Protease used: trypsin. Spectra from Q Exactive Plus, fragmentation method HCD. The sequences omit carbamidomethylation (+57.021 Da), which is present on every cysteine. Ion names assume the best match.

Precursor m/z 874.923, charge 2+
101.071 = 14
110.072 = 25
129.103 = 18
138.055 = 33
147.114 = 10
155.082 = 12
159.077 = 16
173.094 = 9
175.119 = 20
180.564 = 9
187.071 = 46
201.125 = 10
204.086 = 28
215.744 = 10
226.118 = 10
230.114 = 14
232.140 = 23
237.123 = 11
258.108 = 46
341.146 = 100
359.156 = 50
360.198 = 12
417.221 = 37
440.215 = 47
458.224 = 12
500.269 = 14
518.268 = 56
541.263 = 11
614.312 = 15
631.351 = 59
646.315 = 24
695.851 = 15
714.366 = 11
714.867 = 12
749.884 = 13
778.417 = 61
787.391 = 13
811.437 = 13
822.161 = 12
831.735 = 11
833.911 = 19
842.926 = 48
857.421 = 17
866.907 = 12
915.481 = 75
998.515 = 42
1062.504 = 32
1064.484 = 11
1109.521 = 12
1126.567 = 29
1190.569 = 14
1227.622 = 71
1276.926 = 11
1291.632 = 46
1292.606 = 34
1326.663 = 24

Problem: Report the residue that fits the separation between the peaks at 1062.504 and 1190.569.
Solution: The two peaks differ by 128.065; this matches glutamine (Q), residue mass 128.059.

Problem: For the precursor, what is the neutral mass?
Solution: The calculation (m/z − 1.00728) × 2 returns 1747.831 Da.

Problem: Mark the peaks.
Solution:
imm. Q: 101.071
imm. H: 110.072
internal-AT-H2O: 155.082
a2+: 159.077
internal-AT: 173.094
y1+: 175.119
b2+: 187.071
internal-TV: 201.125
a3+: 230.114
y2+: 232.140
b3+: 258.108
b4-H2O+: 341.146
b4+: 359.156
y3+: 360.198
y4+: 417.221
b5-H2O+: 440.215
b5+: 458.224
y5+: 518.268
b6-H2O+: 541.263
y11-CH4SO++: 614.312
y6+: 631.351
y11++: 646.315
y12++: 695.851
y7+: 778.417
prec-CH4SO++: 842.926
y8+: 915.481
y9-CH4SO+: 998.515
y9+: 1062.504
y10-CH4SO+: 1126.567
y10+: 1190.569
y11-CH4SO+: 1227.622
y11+: 1291.632

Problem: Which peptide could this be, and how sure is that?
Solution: DAATVTQM(ox)HFLTGQGR [99%]

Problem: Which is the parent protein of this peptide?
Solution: Lethal(2) giant larvae protein homolog 1 (LLGL1, Q15334), residues 74 to 89.